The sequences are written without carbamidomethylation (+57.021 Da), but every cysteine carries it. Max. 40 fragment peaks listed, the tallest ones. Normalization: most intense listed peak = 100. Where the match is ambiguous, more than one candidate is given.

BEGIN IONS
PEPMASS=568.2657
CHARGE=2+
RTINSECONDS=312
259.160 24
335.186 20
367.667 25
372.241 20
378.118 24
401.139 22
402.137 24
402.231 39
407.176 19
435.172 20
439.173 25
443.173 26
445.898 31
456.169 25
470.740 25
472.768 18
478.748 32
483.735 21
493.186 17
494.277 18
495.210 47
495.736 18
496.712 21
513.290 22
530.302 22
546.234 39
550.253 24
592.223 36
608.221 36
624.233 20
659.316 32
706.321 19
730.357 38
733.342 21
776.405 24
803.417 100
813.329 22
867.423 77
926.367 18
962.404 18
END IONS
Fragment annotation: 494.28 -> y4-H2O, 495.21 -> b8 2+, 624.23 -> b5, 659.32 -> y5, 730.36 -> y6, 803.42 -> y7-CH4SO, 867.42 -> y7
Matches:
1. MHHAM(ox)HDLK, 98%
Calculated monoisotopic mass: 1134.5063 Da
Precursor mass error: +9.3 ppm
Cleavages seen: 5 of 8
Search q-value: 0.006
Precursor neutral mass: 1134.517 Da
Residues the ladder does not order: M1-H2, H6-L8

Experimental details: Sample details: organism: Vibrio parahaemolyticus; strain: RIMD2210633. enzyme=trypsin.